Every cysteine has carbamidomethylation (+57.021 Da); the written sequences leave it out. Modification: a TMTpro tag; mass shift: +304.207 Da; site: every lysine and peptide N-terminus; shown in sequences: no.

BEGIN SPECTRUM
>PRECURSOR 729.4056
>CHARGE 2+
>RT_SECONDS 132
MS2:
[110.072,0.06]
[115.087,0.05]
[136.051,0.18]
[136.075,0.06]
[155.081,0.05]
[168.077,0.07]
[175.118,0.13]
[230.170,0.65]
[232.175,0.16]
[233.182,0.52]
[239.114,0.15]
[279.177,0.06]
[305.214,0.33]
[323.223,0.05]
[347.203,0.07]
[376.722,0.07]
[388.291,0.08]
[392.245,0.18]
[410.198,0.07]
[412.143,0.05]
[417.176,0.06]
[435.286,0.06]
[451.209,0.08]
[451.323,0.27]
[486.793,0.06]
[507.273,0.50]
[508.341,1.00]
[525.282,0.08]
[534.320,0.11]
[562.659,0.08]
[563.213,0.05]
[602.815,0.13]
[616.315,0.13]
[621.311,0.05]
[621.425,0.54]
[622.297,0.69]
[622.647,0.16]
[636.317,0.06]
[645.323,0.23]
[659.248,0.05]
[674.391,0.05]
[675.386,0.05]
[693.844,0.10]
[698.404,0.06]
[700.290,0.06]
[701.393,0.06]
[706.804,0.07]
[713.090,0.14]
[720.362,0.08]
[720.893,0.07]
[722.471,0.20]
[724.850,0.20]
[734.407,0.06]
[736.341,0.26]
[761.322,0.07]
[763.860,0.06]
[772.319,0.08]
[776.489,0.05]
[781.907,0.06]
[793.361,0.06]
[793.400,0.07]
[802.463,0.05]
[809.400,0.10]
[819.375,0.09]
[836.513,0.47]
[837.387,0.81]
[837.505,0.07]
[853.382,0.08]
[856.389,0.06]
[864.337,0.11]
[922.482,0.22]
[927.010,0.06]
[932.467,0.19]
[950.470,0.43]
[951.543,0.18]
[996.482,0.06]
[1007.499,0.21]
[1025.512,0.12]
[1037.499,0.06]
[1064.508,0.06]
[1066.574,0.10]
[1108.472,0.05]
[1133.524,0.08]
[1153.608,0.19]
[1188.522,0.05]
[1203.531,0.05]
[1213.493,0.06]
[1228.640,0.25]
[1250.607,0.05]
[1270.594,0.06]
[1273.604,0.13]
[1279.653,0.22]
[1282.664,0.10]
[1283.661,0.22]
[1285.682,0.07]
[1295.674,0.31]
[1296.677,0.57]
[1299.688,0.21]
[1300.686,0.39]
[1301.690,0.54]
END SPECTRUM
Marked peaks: y1 (451.323), y2 (508.341), y3 (621.425), y4 (722.471), y5 (836.513), y6 (951.543), y7 (1066.574), b1 (392.245), b2 (507.273), b3 (622.297), b4 (736.341), b5 (837.387), b6 (950.470), b7 (1007.499), y7-NH3^2+ (525.282), b5-H2O (819.375), b6-H2O (932.467), a5 (809.400), a6 (922.482), precursor-NH3^2+ (720.893), tag ion (305.214)
Assignment: SDDNTIGK - confident, 99%
Modifications: only the fixed ones | Formula: C49[13C]14H106N12[15N]4O22 | Precursor mass error: -3.6 ppm | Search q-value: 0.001 | Protein: Spectrin alpha chain, non-erythrocytic 1 (SPTAN1, Q13813) | Protein positions: 1831-1838 | Neutral mass: 1456.797 Da

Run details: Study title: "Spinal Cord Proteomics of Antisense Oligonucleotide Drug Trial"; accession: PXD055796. The origin of the sample is Homo sapiens. Urea lysis, LysC/trypsin digestion, HLB desalting, TMT labelling with a pooled internal standard per batch, high-pH reversed-phase offline fractionation, nano C18 180-min gradient, data-dependent HCD MS/MS on Orbitrap Astral. The sample: run type: fraction series; material: spinal cord tissue; extract: high-pH reversed-phase peptide fraction; fraction: 58. For digestion, trypsin was used. Instrument used: Orbitrap Astral. Fragmentation used: HCD.